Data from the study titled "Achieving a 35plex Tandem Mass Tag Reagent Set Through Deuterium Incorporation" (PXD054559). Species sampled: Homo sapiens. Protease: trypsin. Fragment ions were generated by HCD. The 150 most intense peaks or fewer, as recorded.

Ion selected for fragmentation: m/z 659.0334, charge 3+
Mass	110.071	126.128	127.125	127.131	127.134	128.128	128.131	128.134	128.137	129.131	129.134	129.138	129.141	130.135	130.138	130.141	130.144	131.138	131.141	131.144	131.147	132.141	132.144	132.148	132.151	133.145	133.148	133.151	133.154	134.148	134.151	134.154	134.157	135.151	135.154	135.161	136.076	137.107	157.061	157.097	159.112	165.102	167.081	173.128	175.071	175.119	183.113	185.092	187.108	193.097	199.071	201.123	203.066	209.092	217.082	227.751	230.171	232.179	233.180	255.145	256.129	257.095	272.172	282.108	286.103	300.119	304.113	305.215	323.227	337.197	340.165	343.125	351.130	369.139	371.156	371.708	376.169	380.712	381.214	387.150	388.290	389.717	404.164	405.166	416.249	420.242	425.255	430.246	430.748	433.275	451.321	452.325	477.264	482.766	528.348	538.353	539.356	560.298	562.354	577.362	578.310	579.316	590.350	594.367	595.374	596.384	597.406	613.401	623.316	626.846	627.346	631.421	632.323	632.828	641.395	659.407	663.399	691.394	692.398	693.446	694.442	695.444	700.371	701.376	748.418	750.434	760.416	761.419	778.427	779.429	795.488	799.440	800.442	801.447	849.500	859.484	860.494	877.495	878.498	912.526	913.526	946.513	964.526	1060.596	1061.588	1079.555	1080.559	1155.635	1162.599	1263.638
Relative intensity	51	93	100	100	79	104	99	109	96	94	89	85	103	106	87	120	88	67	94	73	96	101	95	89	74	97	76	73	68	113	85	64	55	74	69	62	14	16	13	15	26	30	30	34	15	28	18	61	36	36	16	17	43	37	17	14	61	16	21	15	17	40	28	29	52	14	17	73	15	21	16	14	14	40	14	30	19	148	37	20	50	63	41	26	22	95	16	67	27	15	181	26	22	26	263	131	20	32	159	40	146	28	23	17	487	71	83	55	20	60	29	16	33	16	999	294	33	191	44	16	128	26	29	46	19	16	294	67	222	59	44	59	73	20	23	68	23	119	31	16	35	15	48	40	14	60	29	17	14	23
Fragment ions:
* 451.321 = y1
* 538.353 = y2
* 595.374 = y3
* 694.442 = y4
* 795.488 = y5
* 420.242 = b1
* 477.264 = b2
* 578.310 = b3
* 691.394 = b4
* 778.427 = b5
* 877.495 = b6
* 964.526 = b7
* 1079.555 = b8
* 577.362 = y3-H2O
* 560.298 = b3-H2O
* 760.416 = b5-H2O
* 859.484 = b6-H2O
* 946.513 = b7-H2O
* 1162.599 = b9-H2O
* 1263.638 = b10-H2O
* 663.399 = a4
* 750.434 = a5
* 849.500 = a6
* 286.103 = int. SDT-H2O
* 304.113 = int. SDT
* 305.215 = tag ion
* 126.128 = reporter
* 127.125 = reporter
* 127.131 = reporter
* 127.134 = reporter
* 128.128 = reporter
* 128.131 = reporter
* 128.134 = reporter
* 128.137 = reporter
* 129.131 = reporter
* 129.134 = reporter
* 129.138 = reporter
* 129.141 = reporter
* 130.135 = reporter
* 130.138 = reporter
* 130.141 = reporter
* 130.144 = reporter
* 131.138 = reporter
* 131.141 = reporter
* 131.144 = reporter
* 131.147 = reporter
* 132.141 = reporter
* 132.144 = reporter
* 132.148 = reporter
* 132.151 = reporter
* 133.145 = reporter
* 133.148 = reporter
* 133.151 = reporter
* 133.154 = reporter
* 134.148 = reporter
* 134.151 = reporter
* 134.154 = reporter
* 134.157 = reporter
* 135.151 = reporter
* 135.154 = reporter
* 135.161 = reporter
* 452.325 = y1 M+1
* 539.356 = y2 M+1
* 579.316 = b3 M+1
* 692.398 = b4 M+1
* 695.444 = y4 M+1
* 761.419 = b5-H2O M+1
* 779.429 = b5 M+1
* 860.494 = b6-H2O M+1
* 878.498 = b6 M+1
* 1080.559 = b8 M+1
Best hit: (tmtpro)-N(deam)GTLSVSDTTVGSK(tmtpro) (secure)
Modified residues: a TMTpro tag on the N-terminus, deamidation on N1 and a TMTpro tag on K14
Molecular formula: C71[13C]14H145N17[15N]4O31
Precursor error: +0.9 ppm
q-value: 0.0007
Species: Homo sapiens